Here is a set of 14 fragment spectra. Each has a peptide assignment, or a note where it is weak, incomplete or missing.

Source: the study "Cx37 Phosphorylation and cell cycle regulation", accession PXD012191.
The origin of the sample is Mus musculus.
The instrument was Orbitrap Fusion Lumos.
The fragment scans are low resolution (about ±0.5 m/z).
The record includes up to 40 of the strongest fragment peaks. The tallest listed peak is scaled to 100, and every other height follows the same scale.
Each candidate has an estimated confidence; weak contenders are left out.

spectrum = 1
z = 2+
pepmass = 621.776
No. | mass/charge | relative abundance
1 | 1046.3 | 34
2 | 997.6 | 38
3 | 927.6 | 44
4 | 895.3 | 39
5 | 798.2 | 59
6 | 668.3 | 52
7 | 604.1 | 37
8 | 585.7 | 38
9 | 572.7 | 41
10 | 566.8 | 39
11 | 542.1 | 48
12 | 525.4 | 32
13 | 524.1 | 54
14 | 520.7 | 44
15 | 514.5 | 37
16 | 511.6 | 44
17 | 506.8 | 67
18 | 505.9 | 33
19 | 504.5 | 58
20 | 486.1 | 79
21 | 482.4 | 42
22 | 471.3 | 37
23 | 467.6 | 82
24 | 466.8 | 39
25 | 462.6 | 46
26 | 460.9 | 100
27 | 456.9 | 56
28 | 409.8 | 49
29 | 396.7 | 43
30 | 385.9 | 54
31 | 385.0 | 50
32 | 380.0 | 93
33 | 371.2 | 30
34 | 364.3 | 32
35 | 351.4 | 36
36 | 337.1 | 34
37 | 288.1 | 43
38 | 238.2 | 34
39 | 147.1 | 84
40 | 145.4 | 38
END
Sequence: unknown

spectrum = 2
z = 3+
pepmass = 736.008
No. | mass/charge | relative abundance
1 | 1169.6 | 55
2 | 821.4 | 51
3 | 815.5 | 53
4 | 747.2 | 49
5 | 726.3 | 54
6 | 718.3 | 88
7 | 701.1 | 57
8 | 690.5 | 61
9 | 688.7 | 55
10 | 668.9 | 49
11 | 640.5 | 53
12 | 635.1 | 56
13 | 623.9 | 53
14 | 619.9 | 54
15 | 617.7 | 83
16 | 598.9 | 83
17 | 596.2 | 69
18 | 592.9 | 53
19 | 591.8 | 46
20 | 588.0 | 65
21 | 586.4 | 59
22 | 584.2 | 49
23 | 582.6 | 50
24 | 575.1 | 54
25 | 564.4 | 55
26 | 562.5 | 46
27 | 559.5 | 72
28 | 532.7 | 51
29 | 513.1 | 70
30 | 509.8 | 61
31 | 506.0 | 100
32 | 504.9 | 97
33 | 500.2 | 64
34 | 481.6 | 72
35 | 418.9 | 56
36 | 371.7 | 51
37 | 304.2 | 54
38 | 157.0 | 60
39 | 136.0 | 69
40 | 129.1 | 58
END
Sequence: no peptide assigned

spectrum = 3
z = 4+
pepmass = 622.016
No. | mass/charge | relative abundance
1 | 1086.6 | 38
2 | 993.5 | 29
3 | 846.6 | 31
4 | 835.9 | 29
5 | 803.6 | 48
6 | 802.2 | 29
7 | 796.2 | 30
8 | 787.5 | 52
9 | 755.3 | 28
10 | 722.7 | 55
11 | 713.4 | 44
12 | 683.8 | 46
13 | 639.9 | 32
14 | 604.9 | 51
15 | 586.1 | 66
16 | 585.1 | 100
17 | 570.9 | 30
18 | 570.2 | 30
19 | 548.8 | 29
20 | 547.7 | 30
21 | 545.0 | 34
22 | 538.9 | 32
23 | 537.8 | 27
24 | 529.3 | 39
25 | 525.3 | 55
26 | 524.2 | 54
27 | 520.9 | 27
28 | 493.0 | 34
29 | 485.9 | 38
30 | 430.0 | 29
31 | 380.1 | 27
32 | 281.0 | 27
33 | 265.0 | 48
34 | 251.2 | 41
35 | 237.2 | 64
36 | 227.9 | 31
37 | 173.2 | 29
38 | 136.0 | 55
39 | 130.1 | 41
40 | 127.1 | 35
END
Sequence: no peptide assigned

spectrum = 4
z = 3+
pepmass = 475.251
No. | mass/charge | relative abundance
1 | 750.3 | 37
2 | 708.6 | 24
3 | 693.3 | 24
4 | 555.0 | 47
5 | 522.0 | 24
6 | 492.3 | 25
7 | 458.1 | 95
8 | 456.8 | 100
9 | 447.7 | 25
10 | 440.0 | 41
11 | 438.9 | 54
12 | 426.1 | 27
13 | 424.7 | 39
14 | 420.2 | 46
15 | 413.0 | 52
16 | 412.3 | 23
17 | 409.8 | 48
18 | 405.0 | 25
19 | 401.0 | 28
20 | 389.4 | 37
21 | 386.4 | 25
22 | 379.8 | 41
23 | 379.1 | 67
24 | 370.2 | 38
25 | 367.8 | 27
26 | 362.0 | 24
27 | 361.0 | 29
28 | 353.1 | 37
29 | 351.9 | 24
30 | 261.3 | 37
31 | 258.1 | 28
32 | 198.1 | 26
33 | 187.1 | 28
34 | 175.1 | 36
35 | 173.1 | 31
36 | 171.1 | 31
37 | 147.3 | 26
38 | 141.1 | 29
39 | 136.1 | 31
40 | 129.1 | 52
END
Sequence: unassigned

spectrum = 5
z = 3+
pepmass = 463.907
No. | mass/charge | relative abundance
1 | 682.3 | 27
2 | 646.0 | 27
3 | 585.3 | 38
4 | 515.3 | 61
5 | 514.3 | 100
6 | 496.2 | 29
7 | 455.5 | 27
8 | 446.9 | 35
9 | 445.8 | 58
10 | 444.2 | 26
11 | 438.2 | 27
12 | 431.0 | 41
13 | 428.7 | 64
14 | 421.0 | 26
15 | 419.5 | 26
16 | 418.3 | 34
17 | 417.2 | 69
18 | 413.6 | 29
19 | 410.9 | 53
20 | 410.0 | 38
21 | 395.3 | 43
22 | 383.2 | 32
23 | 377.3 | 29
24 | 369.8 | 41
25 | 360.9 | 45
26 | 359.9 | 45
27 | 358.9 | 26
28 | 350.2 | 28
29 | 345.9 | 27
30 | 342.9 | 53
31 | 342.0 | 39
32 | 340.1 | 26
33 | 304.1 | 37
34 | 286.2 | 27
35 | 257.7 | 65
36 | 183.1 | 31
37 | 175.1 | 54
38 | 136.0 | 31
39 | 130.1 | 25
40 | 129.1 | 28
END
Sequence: Y[+79.9663]RPPLPAPLER as its M+1 isotope
Certainty: 99%
Fragment annotation: 175.1 = y1 | 286.2 = y2-H2O | 304.1 = y2 | 342.0 = y6++ | 417.2 = y3 | 438.2 = b7++ | 496.2 = y4-H2O | 514.3 = y4 | 585.3 = y5 | 682.3 = y6

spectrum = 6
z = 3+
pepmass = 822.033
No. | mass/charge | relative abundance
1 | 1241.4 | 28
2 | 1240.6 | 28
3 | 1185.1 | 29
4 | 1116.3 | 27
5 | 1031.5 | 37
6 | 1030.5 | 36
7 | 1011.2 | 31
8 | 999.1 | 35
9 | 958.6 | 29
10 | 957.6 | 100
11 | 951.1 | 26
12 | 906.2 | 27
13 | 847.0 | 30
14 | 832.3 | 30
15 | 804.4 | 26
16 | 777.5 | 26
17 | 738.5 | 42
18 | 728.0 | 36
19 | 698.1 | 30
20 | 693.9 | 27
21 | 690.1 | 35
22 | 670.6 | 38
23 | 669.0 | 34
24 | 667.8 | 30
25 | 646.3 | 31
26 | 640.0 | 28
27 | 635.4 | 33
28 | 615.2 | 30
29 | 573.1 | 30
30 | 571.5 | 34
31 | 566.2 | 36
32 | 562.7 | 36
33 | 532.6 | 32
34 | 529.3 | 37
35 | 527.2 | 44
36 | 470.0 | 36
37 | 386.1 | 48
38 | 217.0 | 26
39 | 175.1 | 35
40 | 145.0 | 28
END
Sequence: no peptide assigned

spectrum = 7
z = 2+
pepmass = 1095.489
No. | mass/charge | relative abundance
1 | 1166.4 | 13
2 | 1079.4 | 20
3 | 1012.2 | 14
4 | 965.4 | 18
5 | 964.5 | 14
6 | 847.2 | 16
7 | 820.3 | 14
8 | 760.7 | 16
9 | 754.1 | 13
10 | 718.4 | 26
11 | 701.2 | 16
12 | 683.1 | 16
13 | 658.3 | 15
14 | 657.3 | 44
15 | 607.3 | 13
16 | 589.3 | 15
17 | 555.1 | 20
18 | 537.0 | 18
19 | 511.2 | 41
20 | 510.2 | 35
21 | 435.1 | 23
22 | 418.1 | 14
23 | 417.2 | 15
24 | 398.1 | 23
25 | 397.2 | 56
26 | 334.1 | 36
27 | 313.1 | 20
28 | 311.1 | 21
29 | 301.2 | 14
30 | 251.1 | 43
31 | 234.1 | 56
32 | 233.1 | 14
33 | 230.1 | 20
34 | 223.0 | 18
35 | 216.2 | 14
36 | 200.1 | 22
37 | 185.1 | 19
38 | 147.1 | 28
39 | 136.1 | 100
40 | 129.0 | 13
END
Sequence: not identified

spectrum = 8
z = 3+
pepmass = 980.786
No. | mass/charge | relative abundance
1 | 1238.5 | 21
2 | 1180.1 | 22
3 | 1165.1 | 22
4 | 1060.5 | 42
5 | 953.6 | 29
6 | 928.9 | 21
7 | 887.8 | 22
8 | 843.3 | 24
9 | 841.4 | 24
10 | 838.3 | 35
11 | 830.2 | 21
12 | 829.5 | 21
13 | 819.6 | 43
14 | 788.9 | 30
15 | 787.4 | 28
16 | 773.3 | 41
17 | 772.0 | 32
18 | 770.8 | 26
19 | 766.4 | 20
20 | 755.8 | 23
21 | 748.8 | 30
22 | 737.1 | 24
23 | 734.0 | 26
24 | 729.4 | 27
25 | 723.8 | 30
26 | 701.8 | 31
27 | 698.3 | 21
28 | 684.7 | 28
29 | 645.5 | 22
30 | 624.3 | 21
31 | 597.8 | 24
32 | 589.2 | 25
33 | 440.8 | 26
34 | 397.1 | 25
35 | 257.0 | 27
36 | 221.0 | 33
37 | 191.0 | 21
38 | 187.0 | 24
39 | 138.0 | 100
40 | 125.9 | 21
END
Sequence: no reliable match

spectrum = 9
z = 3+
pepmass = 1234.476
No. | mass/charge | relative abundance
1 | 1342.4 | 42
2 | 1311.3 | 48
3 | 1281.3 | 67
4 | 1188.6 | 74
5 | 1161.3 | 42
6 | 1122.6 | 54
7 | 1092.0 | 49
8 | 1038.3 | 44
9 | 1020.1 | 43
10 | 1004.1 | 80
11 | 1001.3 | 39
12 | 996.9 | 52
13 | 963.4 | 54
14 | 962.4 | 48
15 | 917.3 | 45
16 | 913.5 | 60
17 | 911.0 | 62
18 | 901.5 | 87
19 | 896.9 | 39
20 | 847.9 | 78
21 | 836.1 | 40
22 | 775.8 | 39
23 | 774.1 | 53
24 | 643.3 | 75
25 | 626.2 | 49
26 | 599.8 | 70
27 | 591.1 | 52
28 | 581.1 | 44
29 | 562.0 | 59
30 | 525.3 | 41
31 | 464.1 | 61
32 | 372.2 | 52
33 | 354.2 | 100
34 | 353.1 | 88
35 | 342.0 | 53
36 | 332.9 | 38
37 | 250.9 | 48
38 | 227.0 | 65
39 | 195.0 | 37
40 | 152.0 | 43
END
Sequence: unknown

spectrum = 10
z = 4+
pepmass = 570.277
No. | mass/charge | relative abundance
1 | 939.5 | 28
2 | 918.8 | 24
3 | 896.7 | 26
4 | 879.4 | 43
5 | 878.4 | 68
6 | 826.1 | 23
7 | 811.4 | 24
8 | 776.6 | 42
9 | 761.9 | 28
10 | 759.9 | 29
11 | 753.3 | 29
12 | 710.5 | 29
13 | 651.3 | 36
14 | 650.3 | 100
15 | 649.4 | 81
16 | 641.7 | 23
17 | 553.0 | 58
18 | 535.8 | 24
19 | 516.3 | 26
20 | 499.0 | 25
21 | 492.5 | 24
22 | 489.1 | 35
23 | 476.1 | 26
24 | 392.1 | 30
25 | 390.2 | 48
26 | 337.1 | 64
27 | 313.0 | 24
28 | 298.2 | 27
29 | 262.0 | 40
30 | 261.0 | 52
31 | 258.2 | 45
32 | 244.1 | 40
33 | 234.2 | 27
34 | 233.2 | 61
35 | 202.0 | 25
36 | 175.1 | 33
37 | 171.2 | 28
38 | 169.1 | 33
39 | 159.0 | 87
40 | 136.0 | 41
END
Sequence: no peptide assigned

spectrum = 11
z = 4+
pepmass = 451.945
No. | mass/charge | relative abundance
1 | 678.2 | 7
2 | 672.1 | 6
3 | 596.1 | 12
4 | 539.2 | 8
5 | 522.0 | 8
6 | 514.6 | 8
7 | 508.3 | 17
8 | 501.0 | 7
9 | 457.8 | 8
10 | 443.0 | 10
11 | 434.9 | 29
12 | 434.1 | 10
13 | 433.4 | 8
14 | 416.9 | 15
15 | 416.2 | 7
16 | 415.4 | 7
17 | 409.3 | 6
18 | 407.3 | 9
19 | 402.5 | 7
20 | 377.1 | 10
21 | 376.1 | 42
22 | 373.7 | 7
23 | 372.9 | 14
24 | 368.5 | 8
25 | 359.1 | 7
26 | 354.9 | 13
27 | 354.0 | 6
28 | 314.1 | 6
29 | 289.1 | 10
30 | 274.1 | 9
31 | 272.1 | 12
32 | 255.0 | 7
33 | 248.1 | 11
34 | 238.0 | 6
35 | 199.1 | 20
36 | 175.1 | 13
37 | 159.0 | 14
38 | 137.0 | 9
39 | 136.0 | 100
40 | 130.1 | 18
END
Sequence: no confident match

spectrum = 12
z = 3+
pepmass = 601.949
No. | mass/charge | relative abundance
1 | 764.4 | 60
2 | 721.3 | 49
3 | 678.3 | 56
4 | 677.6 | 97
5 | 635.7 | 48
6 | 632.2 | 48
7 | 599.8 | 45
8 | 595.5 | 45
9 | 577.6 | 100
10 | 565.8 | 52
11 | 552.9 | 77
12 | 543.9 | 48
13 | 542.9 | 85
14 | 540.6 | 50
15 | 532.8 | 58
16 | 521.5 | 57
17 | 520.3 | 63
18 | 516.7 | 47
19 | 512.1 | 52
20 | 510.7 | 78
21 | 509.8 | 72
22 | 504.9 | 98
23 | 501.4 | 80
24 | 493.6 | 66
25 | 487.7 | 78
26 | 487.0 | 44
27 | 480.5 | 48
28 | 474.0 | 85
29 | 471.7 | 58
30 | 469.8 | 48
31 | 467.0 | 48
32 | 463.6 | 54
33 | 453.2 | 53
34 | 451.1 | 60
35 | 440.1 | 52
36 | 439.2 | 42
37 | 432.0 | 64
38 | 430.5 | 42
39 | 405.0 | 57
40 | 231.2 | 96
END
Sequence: [+42.0106]-SM[+15.9949]LN[+0.9840]YKMVFKT[+79.9663]FR
Certainty: 25%
Lower-ranked matches: [+42.0106]-SM[+15.9949]LNYKMVFKT[+79.9663]FR as its M+1 isotope (15%); [+42.0106]-SMLNYKM[+15.9949]VFKT[+79.9663]FR as its M+1 isotope (15%)
Fragment annotation (first sequence): 439.2 = y6++ | 504.9 = y7++ | 764.4 = y11++

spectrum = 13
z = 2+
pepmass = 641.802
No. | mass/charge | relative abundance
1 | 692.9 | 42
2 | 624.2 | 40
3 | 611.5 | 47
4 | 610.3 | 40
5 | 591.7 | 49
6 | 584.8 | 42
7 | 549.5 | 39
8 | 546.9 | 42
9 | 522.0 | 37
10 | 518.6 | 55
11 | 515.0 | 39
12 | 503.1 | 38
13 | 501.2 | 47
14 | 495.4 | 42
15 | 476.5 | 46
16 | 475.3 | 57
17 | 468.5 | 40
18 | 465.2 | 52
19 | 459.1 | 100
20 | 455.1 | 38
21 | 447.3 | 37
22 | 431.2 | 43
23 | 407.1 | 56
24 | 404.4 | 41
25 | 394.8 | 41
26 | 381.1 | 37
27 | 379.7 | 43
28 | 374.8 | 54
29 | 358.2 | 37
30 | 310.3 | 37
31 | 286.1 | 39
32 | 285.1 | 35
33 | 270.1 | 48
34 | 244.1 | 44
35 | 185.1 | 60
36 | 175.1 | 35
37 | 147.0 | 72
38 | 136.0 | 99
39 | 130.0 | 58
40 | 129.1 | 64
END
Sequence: unidentified

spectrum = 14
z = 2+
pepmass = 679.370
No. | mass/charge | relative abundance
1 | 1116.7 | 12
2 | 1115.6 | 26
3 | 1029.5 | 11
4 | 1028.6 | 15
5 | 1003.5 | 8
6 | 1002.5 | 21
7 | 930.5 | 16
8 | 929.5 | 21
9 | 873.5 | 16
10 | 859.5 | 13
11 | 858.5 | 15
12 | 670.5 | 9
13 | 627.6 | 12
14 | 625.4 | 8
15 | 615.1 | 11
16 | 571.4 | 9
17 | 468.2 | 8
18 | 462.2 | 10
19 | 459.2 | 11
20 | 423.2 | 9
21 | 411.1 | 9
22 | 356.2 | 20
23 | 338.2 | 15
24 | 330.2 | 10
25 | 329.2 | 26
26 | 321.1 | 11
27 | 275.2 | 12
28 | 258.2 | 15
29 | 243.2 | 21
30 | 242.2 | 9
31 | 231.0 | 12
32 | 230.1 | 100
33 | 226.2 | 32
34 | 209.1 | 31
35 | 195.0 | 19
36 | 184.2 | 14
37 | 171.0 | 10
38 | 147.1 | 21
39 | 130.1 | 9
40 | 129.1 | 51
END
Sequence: KLSVALAFVGGS[+79.9663]K as its M+1 isotope
Certainty: 99%
Fragment annotation: 129.1 = y1-H2O | 147.1 = y1 | 242.2 = b2 | 329.2 = b3 | 615.1 = y12++ | 858.5 = y8 | 929.5 = y9 | 1028.6 = y10 | 1029.5 = y10 M+1 | 1115.6 = y11 | 1116.7 = y11 M+1